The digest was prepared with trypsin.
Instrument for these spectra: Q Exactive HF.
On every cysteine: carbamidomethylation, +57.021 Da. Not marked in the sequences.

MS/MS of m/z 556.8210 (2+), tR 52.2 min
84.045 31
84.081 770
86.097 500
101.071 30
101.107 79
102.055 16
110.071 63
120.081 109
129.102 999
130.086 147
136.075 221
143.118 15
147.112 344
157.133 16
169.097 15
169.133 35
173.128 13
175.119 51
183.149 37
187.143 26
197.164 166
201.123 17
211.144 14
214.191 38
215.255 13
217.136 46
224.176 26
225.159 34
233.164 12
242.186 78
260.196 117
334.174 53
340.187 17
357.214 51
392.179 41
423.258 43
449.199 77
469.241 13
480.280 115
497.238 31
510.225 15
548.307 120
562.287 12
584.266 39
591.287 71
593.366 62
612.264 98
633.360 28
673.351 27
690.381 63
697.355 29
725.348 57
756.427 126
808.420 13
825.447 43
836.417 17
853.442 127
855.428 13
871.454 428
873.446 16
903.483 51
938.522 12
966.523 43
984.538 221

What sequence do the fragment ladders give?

A precursor at m/z 556.8210 with charge 2+ means a neutral mass of 1111.627 Da.

From a start of water plus a proton (19.018), the y ions read from the C-terminal end:
y1 147.112: +128.094 = K
y2 260.196: +113.084 = L/I
y3 423.258: +163.062 = Y
y4 480.280: +57.022 = G
y5 593.366: +113.086 = L/I
y6 756.427: +163.061 = Y
y7 871.454: +115.027 = D
y8 984.538: +113.084 = L/I
From: last y ion; to: whole peptide (MH+); difference: 128.10 = K

b series, N-terminal end first, starting from the mass of a proton (1.007):
b2 242.186: +241.179 = perhaps K + L/I (order unknown)
b3 357.214: +115.028 = D
b5 633.360: +276.146 = perhaps L/I + Y (order unknown)
b6 690.381: +57.021 = G
b7 853.442: +163.061 = Y
b8 966.523: +113.081 = L/I
Delta (MH+ - H2O - last b): 128.10 = K

The peptide comes out as KIDYLGYIK, calculated mass 1111.628 Da. Telling L from I takes more than these masses.

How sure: 99%
What each peak is: 84.081: imm. K-NH3, 86.097: imm. L/I, 101.107: a1, 129.102: y1-H2O, 130.086: y1-NH3, 136.075: imm. Y, 147.112: y1, 214.191: a2, 224.176: b2-H2O, 225.159: b2-NH3, 242.186: b2, 260.196: y2, 334.174: internal YLG, 340.187: b3-NH3, 357.214: b3, 392.179: internal IDY, 423.258: y3, 449.199: internal DYLG, 480.280: y4, 497.238: internal YLGY, 548.307: prec-NH3^2, 593.366: y5, 633.360: b5, 673.351: b6-NH3, 690.381: b6, 756.427: y6, 825.447: a7, 836.417: b7-NH3, 853.442: b7, 871.454: y7, 966.523: b8, 984.538: y8